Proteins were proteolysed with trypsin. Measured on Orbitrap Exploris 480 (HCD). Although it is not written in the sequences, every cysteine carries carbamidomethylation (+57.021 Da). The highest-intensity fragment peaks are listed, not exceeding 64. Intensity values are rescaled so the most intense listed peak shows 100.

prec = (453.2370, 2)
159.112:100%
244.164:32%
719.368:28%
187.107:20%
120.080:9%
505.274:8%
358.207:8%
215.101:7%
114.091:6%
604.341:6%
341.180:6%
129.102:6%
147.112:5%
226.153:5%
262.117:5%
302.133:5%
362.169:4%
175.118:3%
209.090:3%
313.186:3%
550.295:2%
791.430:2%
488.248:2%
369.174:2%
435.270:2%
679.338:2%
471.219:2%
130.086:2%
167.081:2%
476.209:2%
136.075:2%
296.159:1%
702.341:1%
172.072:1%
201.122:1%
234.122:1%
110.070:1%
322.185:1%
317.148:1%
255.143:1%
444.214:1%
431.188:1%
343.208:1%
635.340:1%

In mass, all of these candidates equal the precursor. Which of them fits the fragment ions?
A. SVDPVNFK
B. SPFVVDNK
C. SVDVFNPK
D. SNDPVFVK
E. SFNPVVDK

C, sequence SVDVFNPK.

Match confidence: 99%
Annotated peaks: 120.080 [immonium F] | 129.102 [y1-18] | 130.086 [y1-17] | 147.112 [y1] | 159.112 [a2] | 187.107 [b2] | 215.101 [VD internal] | 226.153 [y2-18] | 234.122 [FN-28 internal] | 244.164 [y2] | 262.117 [FN internal] | 302.133 [b3] | 341.180 [y3-17] | 358.207 [y3] | 362.169 [DVF internal] | 476.209 [DVFN internal] | 488.248 [y4-17] | 505.274 [y4] | 604.341 [y5] | 702.341 [y6-17] | 719.368 [y6]